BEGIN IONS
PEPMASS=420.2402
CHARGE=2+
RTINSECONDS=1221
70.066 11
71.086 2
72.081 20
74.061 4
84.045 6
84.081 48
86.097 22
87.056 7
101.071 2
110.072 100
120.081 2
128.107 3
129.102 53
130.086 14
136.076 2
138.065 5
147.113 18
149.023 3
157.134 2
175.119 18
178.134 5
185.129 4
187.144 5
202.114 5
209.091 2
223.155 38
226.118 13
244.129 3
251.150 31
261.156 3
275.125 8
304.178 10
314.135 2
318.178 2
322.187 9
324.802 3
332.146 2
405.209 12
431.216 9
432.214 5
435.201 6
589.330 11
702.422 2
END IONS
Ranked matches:
- HLAISGNK (confidence 99%)
Mods: none
Formula: C36H62N12O11
Error: -0.3 ppm
Matched intensity: 73%
Bonds covered: 6 of 7
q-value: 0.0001
Neutral mass: 838.466 Da
Peak assignments: K-NH3 immonium (84.081); L/I immonium (86.097); N immonium (87.056); H immonium (110.072); y1-H2O+ (129.102); y1-NH3+ (130.086); y1+ (147.113); internal LA-CO (157.134); internal LA (185.129); a2+ (223.155); y2-NH3+ (244.129); b2+ (251.150); y2+ (261.156); b3-H2O+ (304.178); y3+ (318.178); b3+ (322.187); y4+ (405.209); y6+ (589.330)

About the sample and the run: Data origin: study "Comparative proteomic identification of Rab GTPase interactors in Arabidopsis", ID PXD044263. Sample species: Arabidopsis thaliana. Recorded for this sample: strain: Col-0; material: roots; treatment: naphthyl acetic acid; dose: 5 µM; time: 3 days after treatment (17 days growth); medium: 0.3x Murashige and Skoog, 1% sucrose, liquid; extract: anti-GFP co-immunoprecipitation of crosslinked microsomes. Proteins were proteolysed with trypsin. Acquired on Q Exactive.